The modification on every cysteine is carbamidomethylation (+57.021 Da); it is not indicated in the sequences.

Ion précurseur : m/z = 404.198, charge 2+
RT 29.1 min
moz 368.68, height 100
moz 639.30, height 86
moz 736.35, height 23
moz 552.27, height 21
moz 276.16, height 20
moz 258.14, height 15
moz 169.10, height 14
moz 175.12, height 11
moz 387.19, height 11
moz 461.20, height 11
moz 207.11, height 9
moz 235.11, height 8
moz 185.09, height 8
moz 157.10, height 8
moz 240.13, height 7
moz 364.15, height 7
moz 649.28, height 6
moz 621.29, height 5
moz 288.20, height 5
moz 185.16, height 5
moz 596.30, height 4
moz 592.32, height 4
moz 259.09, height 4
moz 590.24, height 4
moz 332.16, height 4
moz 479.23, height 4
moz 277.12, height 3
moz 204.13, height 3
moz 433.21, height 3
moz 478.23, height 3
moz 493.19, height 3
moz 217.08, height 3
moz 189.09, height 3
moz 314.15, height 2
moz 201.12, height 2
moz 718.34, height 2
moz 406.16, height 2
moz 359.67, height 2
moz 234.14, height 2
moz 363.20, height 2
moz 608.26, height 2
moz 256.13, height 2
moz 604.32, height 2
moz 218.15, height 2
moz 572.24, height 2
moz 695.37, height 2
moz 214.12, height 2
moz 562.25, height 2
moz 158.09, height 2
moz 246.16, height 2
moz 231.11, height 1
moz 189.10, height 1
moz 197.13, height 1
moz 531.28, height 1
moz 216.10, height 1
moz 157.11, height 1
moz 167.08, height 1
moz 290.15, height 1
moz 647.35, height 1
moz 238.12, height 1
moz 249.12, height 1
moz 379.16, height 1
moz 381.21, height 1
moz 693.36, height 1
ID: APSFEEK, 95%
Modified residues: none
Molecular formula: C36H54N8O13
Calculated monoisotopic mass: 806.3810 Da
From protein: Sulfide-quinone reductase (sqr, O67931)
Position in protein: 399-405
Organism: Aquifex aeolicus
Stretches of unproven order: F4-E5, E6-K7
Interpreted peaks: 276.16 y2; 552.27 y4; 639.30 y5; 736.35 y6; 368.68 y6++; 169.10 b2; 256.13 b3; 258.14 y2-H2O; 387.19 y3-H2O; 621.29 y5-H2O; 718.34 y6-H2O; 359.67 y6-H2O++; 238.12 b3-H2O; 157.10 int(PS-CO); 167.08 int(PS-H2O); 185.09 int(PS); 207.11 int(SF-CO); 235.11 int(SF); 249.12 int(FE-CO); 259.09 int(EE); 277.12 int(FE); 314.15 int(PSF-H2O); 332.16 int(PSF); 364.15 int(SFE); 406.16 int(FEE); 461.20 int(PSFE); 493.19 int(SFEE); 590.24 int(PSFEE)

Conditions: The origin of the sample is Aquifex aeolicus. Conditions of this sample: strain: VF5; material: cells; medium: SME mineral medium with thiosulfate under H2/CO2; time: late exponential phase; extract: total protein extract (5% SDS), S-Trap digestion. Enzyme used for proteolysis: trypsin. Instrument used: Q Exactive. Fragmentation used: HCD.